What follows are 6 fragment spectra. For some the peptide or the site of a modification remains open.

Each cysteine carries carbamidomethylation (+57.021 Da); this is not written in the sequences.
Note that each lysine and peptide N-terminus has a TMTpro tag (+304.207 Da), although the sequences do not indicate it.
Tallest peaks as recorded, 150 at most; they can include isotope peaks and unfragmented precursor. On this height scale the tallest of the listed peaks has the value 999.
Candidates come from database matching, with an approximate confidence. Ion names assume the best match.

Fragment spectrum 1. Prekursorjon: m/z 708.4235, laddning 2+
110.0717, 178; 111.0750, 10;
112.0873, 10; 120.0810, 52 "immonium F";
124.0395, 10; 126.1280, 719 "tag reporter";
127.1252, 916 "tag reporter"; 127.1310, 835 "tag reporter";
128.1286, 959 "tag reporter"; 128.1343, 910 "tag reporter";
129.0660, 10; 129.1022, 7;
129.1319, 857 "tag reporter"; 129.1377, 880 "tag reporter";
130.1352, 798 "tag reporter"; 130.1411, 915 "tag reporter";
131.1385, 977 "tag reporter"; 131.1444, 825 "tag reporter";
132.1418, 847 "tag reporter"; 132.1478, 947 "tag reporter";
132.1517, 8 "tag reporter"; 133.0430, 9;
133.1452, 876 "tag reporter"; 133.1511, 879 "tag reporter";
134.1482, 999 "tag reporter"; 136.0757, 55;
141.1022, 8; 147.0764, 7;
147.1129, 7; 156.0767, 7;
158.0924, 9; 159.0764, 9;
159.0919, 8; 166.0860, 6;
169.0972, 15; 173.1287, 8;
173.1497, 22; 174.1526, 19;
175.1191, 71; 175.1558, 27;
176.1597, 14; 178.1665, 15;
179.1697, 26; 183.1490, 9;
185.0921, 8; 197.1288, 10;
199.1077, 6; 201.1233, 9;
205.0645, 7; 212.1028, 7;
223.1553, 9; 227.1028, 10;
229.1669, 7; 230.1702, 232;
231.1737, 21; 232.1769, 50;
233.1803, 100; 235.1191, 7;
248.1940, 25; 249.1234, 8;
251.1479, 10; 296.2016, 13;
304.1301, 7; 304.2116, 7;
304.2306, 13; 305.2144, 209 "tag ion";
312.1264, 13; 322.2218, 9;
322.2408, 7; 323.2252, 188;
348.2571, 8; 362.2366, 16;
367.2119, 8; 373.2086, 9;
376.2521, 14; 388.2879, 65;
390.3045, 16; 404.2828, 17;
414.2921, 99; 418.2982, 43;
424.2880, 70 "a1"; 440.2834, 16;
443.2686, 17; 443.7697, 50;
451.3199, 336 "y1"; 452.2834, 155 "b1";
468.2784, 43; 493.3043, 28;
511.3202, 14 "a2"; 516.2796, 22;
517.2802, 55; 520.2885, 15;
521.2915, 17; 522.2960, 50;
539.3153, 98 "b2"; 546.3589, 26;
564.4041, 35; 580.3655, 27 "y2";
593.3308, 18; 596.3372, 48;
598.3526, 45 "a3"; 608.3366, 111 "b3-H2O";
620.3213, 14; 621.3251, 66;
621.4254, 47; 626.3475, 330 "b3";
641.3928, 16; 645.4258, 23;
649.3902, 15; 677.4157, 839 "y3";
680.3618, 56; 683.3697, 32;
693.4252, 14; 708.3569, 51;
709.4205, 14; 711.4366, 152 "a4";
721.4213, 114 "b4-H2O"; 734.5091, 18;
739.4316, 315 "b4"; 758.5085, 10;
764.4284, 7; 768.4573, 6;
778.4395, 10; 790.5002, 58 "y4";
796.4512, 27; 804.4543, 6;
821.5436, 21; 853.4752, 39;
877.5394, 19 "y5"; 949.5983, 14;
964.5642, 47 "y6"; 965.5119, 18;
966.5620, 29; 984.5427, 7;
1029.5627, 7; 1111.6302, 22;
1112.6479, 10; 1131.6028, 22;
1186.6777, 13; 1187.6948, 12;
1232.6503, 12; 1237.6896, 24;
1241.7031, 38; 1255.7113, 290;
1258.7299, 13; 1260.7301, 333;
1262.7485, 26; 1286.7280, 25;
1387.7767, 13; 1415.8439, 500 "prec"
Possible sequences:
1. FSSIPEK	highly likely, 90%
Cleavages seen: 6 of 6; Source protein: Tripeptidyl-peptidase 2 (TPP2, A0A9F2NHE5); Protein's organism: Python bivittatus

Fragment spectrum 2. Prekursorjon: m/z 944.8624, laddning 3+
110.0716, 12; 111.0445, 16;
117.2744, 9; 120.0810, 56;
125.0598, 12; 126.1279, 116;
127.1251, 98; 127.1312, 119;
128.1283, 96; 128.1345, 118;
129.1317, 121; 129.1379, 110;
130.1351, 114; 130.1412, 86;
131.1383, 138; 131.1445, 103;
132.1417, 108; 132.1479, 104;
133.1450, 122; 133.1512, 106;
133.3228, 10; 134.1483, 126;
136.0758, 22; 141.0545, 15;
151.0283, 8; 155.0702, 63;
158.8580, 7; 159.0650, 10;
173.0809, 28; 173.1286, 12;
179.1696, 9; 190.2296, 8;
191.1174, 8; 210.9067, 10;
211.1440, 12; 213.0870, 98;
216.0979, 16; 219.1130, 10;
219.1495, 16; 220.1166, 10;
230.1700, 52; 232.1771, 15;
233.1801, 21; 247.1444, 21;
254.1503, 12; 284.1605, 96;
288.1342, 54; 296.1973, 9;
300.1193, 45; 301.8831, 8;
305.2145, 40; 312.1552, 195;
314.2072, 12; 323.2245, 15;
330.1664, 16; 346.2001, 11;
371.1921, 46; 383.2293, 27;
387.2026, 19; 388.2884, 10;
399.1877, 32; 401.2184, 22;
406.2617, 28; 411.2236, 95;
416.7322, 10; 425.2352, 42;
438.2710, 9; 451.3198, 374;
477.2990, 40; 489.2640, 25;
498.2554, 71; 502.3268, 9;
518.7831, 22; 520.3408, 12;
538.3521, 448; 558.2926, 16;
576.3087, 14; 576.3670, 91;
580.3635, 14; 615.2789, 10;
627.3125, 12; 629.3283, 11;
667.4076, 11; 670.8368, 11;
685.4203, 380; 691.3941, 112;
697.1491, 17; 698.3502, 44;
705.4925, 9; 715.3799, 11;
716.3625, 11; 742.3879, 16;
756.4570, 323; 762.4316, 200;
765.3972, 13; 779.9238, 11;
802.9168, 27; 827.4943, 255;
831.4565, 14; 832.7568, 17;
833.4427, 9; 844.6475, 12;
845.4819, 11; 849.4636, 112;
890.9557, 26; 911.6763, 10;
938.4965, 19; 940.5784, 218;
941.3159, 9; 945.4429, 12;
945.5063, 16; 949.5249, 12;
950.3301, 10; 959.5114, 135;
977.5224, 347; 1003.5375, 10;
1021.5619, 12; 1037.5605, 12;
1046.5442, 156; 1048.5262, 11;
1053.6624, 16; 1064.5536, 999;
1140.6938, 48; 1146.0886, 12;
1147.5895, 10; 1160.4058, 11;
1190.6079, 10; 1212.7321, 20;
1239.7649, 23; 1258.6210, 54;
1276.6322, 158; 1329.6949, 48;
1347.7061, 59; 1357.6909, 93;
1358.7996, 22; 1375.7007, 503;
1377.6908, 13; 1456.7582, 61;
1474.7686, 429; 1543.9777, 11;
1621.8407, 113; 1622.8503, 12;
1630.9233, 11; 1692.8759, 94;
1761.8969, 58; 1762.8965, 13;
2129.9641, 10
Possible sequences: unassigned

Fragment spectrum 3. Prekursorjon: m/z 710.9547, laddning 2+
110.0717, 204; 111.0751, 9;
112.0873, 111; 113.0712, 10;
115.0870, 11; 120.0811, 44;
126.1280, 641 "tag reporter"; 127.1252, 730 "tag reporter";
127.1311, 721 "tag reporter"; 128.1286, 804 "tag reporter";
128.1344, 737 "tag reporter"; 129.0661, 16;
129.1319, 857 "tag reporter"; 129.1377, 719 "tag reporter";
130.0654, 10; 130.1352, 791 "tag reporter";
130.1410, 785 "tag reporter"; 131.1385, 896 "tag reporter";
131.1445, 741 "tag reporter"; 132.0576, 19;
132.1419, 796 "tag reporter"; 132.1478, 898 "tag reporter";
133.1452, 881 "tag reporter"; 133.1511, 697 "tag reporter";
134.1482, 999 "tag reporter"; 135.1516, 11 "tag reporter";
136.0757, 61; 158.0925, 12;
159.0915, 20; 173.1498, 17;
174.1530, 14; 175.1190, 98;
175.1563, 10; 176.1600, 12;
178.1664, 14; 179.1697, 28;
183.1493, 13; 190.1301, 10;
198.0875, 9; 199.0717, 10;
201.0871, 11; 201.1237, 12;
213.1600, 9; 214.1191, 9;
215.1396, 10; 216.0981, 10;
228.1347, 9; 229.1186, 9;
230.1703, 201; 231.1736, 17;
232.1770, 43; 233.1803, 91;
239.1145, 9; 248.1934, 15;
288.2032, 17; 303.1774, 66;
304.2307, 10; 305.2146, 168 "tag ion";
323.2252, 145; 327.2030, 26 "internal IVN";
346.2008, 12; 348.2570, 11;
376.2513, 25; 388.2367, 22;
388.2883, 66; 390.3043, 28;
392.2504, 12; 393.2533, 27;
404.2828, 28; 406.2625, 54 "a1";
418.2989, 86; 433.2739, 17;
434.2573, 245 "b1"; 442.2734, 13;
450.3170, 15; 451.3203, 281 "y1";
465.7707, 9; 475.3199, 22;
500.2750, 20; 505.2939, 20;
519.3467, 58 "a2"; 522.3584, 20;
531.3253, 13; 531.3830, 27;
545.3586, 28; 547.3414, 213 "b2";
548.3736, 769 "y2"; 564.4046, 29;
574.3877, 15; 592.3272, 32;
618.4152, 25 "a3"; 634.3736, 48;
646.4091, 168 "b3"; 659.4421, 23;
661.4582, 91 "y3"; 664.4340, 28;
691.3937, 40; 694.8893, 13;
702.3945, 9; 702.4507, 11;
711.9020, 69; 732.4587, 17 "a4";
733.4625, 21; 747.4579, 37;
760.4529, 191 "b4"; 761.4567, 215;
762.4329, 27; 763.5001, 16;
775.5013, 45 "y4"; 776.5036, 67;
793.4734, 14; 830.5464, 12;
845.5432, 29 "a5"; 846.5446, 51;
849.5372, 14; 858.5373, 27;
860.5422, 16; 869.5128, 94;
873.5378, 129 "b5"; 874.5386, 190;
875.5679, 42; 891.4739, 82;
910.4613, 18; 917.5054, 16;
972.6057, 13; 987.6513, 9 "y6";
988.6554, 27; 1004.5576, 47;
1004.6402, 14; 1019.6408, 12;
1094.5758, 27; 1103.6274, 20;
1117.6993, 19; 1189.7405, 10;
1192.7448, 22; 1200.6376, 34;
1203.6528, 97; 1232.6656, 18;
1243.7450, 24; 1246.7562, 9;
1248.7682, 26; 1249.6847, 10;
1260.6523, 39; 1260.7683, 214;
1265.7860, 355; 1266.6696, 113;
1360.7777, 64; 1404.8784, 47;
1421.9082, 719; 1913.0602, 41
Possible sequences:
1. EIVNLPK	highly likely, 90%
Cleavages seen: 6 of 6; Source protein: Neurofilament heavy polypeptide-like (LOC112540236, A0A9F5IHF1); Protein's organism: Python bivittatus

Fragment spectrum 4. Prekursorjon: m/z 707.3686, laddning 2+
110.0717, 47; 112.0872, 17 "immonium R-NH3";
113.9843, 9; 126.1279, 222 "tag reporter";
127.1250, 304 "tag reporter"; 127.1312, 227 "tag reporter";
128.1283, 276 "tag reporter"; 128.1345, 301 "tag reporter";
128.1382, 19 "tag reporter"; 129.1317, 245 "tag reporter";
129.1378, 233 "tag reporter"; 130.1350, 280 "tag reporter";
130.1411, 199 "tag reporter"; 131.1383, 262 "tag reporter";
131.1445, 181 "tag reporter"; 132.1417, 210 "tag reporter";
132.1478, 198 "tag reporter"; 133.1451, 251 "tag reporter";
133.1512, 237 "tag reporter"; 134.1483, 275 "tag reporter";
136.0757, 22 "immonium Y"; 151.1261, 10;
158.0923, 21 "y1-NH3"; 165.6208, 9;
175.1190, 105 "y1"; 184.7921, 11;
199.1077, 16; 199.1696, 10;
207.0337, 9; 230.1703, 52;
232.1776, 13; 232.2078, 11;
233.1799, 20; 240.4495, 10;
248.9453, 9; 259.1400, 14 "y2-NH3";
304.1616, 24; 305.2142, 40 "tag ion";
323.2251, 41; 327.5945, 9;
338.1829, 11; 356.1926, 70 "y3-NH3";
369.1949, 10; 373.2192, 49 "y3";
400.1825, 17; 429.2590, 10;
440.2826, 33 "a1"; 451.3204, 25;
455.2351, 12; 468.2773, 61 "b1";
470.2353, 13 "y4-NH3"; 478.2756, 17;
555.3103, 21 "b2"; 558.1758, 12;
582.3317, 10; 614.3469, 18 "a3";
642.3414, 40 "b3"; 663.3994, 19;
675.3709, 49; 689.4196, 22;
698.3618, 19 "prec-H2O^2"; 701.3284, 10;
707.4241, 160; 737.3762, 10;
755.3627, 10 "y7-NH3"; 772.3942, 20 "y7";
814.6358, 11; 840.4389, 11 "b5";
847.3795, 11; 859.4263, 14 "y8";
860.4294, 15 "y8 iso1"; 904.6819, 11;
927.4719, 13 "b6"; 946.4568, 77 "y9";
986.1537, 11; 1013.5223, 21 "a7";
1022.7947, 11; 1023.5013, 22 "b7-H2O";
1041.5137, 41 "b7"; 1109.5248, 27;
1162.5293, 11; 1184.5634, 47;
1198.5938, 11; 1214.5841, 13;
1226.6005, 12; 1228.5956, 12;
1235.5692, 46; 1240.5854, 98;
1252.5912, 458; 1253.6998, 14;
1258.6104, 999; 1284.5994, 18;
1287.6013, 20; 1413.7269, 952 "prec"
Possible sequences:
1. YSSPTSNPTR	almost certain, 98%
Cleavages seen: 7 of 9; Source protein: Retinoblastoma-like protein 2 isoform X3 (RBL2, A0A9F2MZ57); Protein's organism: Python bivittatus

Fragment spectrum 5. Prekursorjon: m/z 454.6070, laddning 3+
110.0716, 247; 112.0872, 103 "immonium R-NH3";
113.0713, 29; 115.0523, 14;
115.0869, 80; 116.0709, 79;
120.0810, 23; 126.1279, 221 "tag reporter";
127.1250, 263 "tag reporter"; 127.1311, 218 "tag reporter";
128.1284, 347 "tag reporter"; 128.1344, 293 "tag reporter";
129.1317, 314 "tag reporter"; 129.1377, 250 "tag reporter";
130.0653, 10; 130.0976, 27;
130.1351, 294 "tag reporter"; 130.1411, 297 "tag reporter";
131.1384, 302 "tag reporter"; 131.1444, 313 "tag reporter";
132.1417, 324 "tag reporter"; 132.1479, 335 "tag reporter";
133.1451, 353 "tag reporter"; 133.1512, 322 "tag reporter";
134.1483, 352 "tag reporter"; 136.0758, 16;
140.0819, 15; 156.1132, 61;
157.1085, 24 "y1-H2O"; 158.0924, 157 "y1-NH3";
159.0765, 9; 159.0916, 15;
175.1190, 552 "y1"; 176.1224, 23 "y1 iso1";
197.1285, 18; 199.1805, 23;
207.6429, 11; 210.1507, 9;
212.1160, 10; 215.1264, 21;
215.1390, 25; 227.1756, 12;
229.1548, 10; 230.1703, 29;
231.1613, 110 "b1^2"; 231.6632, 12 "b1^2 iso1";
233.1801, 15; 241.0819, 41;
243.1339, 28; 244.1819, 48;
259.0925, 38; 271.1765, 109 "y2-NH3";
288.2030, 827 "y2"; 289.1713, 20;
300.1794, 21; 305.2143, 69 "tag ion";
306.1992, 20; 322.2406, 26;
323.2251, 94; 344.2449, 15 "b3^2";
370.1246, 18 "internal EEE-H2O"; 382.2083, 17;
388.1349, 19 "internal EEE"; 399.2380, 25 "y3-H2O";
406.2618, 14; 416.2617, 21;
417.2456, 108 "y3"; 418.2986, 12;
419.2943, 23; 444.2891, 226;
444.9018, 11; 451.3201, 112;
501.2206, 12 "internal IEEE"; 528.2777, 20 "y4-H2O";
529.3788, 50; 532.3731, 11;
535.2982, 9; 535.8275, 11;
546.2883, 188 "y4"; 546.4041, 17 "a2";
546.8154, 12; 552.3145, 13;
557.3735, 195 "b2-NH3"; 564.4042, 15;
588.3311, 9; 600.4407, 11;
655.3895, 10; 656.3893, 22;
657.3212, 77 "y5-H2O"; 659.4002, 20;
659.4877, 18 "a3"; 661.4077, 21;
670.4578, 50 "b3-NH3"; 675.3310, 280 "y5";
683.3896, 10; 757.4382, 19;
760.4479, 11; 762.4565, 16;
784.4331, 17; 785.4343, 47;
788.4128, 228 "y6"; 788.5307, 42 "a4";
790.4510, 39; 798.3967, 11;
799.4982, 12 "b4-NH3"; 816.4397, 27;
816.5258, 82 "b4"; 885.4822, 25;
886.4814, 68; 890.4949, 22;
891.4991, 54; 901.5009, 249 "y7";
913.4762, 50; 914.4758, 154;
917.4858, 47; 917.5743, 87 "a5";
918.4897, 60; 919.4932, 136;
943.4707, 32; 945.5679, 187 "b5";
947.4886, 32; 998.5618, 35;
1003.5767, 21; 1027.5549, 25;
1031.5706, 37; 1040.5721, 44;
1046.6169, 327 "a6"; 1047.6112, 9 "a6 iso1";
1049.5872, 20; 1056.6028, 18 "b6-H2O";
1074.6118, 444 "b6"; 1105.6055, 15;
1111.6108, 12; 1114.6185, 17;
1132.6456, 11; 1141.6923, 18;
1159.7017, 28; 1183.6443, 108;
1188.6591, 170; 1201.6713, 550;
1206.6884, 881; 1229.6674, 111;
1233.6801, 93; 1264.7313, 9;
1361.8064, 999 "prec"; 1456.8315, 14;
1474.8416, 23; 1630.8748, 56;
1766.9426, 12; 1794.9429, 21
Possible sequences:
1. RIIEEEIR	almost certain, 98%
Cleavages seen: 7 of 7; Source protein: Plectin isoform X1 (LOC103048428, A0A9F3QTW4); Protein's organism: Python bivittatus

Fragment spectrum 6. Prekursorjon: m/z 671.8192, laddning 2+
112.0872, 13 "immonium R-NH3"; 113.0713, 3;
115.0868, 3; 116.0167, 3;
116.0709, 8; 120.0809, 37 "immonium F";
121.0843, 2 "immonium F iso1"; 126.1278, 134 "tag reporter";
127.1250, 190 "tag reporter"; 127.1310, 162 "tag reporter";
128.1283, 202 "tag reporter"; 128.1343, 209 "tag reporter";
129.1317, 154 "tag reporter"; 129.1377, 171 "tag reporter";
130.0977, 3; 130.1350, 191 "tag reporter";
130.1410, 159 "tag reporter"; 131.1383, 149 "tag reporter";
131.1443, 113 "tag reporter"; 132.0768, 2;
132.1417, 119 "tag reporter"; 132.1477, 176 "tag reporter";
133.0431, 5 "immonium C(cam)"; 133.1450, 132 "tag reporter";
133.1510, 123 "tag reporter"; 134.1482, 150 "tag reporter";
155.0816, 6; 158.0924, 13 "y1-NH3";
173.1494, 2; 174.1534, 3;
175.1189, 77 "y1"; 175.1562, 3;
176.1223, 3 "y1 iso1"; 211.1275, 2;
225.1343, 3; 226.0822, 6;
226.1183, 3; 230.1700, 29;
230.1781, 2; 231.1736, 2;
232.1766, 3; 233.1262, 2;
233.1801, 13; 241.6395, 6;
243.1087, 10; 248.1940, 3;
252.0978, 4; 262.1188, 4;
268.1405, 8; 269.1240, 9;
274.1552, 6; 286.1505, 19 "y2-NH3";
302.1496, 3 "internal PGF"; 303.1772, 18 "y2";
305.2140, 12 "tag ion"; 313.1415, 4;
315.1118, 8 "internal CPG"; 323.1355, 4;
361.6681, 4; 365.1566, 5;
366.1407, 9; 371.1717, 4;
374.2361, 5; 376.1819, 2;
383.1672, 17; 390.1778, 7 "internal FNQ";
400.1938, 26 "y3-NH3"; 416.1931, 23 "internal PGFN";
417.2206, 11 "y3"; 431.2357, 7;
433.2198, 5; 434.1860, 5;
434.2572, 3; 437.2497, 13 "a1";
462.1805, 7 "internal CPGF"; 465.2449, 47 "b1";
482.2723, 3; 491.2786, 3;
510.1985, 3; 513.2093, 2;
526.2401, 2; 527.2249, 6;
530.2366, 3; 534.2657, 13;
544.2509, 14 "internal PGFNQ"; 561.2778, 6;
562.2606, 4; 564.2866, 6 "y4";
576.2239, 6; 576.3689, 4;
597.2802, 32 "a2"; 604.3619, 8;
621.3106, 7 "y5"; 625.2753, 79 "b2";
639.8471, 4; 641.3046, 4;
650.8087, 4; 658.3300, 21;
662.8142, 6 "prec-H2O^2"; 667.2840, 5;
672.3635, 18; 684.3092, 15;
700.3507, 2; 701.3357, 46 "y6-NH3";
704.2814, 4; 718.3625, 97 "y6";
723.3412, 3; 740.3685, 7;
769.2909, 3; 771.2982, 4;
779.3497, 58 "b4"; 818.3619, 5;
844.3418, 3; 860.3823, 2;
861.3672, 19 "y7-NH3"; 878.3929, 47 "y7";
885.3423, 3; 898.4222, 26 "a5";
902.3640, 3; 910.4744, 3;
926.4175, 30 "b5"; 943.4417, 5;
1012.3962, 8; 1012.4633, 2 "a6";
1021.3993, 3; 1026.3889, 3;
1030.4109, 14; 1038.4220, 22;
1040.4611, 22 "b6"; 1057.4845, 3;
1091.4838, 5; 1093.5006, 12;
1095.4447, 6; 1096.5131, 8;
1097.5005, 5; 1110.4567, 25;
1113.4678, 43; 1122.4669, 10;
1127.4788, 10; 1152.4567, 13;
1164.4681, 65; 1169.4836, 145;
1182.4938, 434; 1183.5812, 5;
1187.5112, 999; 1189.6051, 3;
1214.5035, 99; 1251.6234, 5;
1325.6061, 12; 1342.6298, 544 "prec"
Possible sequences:
1. CCPGFNQR	highly likely, 95%
Cleavages seen: 7 of 7; Source protein: Laminin subunit alpha-2-like (LOC103060428, A0A9F2WHX4); Protein's organism: Python bivittatus

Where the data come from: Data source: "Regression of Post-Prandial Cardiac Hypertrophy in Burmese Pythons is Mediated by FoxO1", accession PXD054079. The sample derives from Python bivittatus. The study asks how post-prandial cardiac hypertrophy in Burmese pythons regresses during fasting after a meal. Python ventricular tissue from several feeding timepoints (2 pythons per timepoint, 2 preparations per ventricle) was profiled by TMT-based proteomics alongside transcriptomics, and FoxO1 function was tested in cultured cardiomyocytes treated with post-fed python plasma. Digestion: trypsin. Which instrument? Q Exactive HF-X. Where isotope peaks gave a fragment's charge, it was converted to its singly charged m/z.